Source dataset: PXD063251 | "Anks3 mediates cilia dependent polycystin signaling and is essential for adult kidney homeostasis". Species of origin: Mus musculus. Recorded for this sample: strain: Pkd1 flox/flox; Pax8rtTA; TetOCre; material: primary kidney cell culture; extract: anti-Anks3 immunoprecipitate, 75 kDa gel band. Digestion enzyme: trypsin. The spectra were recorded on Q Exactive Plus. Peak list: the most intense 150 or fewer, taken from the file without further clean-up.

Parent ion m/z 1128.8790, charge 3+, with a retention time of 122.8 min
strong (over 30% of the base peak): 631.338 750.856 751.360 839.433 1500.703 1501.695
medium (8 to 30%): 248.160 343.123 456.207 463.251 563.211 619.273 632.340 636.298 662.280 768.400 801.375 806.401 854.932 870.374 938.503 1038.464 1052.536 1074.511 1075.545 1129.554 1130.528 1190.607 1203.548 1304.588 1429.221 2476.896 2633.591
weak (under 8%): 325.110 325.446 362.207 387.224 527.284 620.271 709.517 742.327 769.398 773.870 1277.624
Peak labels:
248.160	y2
362.207	y3
463.251	y4
631.338	y6
768.400	y7
839.433	y8
938.503	y9
1052.536	y10
1203.548	y11
1304.588	y12
1500.703	y14
750.856	y14^2
636.298	b6
343.123	b4-17
456.207	b5-17
619.273	b6-17
1190.607	b12-18
1277.624	b13-18
387.224	int(LSSV)
563.211	int(PVTC(+47.98)N)
662.280	int(PVTC(+47.98)NV)
620.271	b6-17 isotope
632.340	y6 isotope
751.360	y14^2 isotope
769.398	y7 isotope
1501.695	y14 isotope
Likeliest peptide: QSSGLYSLSSVVSVTSSSQPVTC(+47.98)NVAHPATNTK
P(correct): 0.40
Next best: other, 0.60